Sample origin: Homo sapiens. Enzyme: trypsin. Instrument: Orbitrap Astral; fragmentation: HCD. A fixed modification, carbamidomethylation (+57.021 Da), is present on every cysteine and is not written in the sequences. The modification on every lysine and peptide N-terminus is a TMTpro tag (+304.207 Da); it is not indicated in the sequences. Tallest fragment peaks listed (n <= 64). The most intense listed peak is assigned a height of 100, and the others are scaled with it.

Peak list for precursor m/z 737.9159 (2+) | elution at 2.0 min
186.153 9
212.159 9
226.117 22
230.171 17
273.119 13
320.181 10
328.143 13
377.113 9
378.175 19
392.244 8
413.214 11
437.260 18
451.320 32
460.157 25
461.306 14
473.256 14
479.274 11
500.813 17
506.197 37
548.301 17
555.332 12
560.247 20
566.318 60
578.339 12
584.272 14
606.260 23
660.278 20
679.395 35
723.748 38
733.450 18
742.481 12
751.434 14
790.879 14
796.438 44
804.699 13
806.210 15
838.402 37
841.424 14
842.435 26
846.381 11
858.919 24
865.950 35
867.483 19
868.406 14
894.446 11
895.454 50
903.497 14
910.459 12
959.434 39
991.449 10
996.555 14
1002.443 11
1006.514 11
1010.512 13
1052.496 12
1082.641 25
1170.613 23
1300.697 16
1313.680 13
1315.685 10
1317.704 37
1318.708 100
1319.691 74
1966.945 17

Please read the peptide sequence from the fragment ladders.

For the precursor at m/z 737.9159 in charge state 2+, the neutral mass is 1473.817 Da.

y series (read from the C-terminus; start 19.018, water plus a proton):
y1 451.320: +432.302 = K(+304.21)
y(n) 796.438: +345.118 = an unread stretch
y(n) 996.555: +200.117 = a gap (could be L/I + S, or T + V, in either order)
How far from the last y ion to MH+? 478.27 = maybe S + S, after taking off the terminal +304.21

Take a proton (1.007) as the start and read the b series from the N-terminus:
b1 392.244: +391.237 = S with the terminal +304.21
b2 479.274: +87.030 = S
b3 566.318: +87.044 = S
b4 679.395: +113.077 = L/I
b6 895.454: +216.059 = a gap (could be D + T, or E + S, in either order)
Subtracting water and the last b ion from MH+: 561.36 = a gap (could be E + K(+304.21), in either order)

The complement of y 451.320 lies 129.06 from b 895.454: E

Combined: SSSL[216.059]EK. These steps give only the mass of each gap. I and L are not distinguished.

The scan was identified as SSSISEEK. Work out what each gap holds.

216.059: SE, 216.075 by calculation
Calculated mass 1473.817 Da; observed 1473.817 Da.

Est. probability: 0.99
Ion assignments: 392.244 b1, 451.320 y1, 479.274 b2, 548.301 b3-H2O, 566.318 b3, 679.395 b4, 796.438 y4, 895.454 b6, 996.555 y6, 1006.514 b7-H2O